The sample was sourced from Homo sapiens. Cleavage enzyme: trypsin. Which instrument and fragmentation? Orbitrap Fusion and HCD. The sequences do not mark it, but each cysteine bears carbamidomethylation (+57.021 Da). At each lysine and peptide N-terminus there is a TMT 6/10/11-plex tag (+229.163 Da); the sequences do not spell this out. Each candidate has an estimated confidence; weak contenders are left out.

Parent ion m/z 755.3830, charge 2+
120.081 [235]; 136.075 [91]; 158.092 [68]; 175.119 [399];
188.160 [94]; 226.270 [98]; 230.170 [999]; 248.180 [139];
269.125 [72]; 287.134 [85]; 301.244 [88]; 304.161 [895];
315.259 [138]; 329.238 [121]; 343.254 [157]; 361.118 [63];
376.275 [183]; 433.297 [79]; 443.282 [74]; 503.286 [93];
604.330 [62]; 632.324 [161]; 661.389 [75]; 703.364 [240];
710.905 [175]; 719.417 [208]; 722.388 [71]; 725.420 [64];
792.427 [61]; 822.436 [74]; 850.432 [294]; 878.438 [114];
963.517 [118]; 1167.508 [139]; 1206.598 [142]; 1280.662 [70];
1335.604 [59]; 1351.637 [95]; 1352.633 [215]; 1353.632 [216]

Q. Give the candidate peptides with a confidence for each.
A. LCEAFLAGDER (confidence 99%)

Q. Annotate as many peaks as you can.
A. 120.081: F immonium | 158.092: y1-NH3 | 175.119: y1 | 230.170: whole tag | 287.134: y2-NH3 | 304.161: y2 | 315.259: a1 | 343.254: b1 | 361.118: int CEA | 503.286: b2 | 604.330: a3 | 632.324: b3 | 703.364: b4 | 822.436: a5 | 850.432: b5 | 878.438: y8 | 963.517: b6 | 1167.508: y10 | 1206.598: b9

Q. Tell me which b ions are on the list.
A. b1, b2, b3, b4, b5, b6 and b9.

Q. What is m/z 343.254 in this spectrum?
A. The ion observed at m/z 343.254 is b1. It represents the first residue (L), charge 1+.

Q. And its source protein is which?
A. Cytosolic endo-beta-N-acetylglucosaminidase (ENGASE, Q8NFI3), residues 201 to 211.

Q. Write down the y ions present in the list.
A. y1, y2, y8 and y10.